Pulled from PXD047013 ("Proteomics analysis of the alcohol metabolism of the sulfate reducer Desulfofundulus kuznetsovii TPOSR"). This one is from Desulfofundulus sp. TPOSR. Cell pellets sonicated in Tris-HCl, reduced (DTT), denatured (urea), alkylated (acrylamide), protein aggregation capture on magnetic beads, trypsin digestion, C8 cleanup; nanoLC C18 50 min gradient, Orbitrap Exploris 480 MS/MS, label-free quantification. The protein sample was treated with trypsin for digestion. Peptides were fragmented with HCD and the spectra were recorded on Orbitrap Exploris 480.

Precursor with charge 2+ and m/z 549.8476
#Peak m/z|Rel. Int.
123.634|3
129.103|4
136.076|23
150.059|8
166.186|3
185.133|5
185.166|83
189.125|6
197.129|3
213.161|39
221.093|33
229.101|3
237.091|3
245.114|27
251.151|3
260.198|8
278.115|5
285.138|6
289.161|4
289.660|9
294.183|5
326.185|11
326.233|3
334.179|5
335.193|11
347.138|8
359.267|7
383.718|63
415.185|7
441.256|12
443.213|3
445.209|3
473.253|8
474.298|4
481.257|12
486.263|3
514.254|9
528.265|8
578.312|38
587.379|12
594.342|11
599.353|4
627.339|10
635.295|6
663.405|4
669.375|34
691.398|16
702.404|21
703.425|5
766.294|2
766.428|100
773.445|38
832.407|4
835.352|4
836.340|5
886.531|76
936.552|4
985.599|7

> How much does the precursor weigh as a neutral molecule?
Subtract 1.00728 from the m/z and multiply the result by 2: 1097.681 Da.

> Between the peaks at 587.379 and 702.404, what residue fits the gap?
Gap: 115.025 | Match: aspartate (D) | Residue mass: 115.027

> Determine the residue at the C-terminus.
Lysine, K.

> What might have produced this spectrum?
#1 LVLADLDVLK	99%

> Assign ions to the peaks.
* 129.103 = y1-H2O
* 185.166 = a2
* 213.161 = b2
* 260.198 = y2
* 359.267 = y3
* 415.185 = internal ADLD
* 443.213 = internal DLDV
* 474.298 = y4
* 587.379 = y5
* 702.404 = y6
* 773.445 = y7
* 886.531 = y8
* 985.599 = y9

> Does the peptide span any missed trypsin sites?
No site was missed.